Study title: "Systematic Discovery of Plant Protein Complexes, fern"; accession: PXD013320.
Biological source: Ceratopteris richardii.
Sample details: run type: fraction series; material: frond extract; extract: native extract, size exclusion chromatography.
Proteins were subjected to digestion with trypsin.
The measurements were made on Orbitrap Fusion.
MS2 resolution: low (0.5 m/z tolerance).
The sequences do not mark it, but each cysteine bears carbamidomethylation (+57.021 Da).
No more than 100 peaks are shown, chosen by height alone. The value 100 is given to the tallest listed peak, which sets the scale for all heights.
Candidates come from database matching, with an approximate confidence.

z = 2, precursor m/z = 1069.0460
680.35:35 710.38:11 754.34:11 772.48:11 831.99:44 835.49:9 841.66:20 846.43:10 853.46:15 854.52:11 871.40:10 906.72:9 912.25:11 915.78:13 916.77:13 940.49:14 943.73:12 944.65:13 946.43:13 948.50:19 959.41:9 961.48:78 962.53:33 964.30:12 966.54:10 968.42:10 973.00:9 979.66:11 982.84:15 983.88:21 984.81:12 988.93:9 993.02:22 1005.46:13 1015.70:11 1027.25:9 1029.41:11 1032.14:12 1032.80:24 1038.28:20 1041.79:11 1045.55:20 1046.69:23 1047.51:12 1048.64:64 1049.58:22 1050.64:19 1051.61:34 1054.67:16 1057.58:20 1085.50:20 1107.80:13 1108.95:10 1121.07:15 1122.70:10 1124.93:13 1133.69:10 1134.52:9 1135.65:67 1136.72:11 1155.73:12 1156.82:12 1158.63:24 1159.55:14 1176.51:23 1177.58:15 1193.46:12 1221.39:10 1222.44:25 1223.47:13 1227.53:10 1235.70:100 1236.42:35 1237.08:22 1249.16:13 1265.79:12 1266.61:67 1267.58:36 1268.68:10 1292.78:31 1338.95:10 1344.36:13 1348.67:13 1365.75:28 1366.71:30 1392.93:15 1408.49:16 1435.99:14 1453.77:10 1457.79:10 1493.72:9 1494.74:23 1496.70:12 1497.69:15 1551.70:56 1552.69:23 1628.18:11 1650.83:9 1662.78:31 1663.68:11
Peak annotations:
y6	680.35
y9 +PAI	961.48
y10 +S	1048.64
y11 +S	1135.65
y12 +M	1266.61
y13 +V	1365.75
y14 +E	1494.74
y15 +G	1551.70
y16 +V	1650.83
b8	772.48
b9 +V	871.40
b12 +MSS	1176.51
b15 +PAI	1457.79
y8-18	846.43
y13-17	1348.67
b8-18	754.34
b9-18	853.46
y9 iso1	962.53
y10 iso1	1049.58
y11 iso1	1136.72
b12 iso1	1177.58
y12 iso1	1267.58
y13 iso1	1366.71
y15 iso1	1552.69
Suggested sequence: GLQSTVGEVMSSPAISLFADK
Conf.: 99%
Other candidates: none
Modified residues: none
Intensity explained: 36%
Cleavages seen: 9 of 20
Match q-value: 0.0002
From protein: CBS domain-containing protein (KP509_33G006900, A0A8T2QNV6)
Position in protein: 161-181
Protein's organism: Ceratopteris richardii
Measured neutral mass: 2136.077 Da
Stretches of unproven order: G1-T5, P13-I15, S16-K21